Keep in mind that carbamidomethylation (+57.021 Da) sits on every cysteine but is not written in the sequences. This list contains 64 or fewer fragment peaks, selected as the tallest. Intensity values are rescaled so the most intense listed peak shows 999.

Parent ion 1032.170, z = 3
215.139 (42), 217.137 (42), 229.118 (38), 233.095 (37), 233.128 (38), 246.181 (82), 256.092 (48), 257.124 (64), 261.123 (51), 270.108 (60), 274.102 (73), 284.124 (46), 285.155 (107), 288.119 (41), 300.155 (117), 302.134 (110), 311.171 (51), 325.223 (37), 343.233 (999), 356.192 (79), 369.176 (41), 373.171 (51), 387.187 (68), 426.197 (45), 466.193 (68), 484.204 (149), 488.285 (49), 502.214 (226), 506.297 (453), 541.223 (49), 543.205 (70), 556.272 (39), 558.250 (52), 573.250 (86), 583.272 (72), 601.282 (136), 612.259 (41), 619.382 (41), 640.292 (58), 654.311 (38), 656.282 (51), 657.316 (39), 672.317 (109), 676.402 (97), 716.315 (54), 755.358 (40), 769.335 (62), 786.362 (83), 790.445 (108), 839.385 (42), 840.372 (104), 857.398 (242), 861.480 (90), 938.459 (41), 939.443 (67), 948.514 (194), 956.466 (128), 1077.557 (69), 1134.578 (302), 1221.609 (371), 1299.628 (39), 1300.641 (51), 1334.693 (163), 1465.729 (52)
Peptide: AEVSDVANAVLDGTDATMLSGESANGLYPVK (very high, 99%)
Cleavages seen: 21 of 30
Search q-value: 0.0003
Neutral mass: 3093.488 Da
Residues the ladder does not order: A1-V3, L11-T17, V30-K31
Fragment ions: 229.118 = int(EV), 233.095 = int(TM), 233.128 = int(YP-CO), 246.181 = y2, 256.092 = int(DGT-H2O), 257.124 = int(ANA), 261.123 = int(YP), 270.108 = int(TDA-H2O), 274.102 = int(DGT), 284.124 = int(VSD-H2O), 285.155 = int(VAN), 288.119 = int(TDA), 300.155 = b3, 302.134 = int(VSD), 325.223 = y3-H2O, 343.233 = y3, 356.192 = int(VANA), 369.176 = b4-H2O, 373.171 = int(SDVA), 387.187 = b4, 484.204 = b5-H2O, 488.285 = y4-H2O, 502.214 = b5, 506.297 = y4, 583.272 = b6-H2O, 601.282 = b6, 619.382 = y5, 654.311 = b7-H2O, 672.317 = b7, 676.402 = y6, 769.335 = b8-NH3, 786.362 = b8, 790.445 = y7, 839.385 = b9-H2O, 840.372 = b9-NH3, 857.398 = b9, 861.480 = y8, 938.459 = b10-H2O, 939.443 = b10-NH3, 948.514 = y9, 956.466 = b10, 1077.557 = y10, 1134.578 = y11, 1221.609 = y12, 1334.693 = y13, 1465.729 = y14

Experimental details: The digest was prepared with trypsin. How were the spectra acquired? On Q Exactive, using HCD.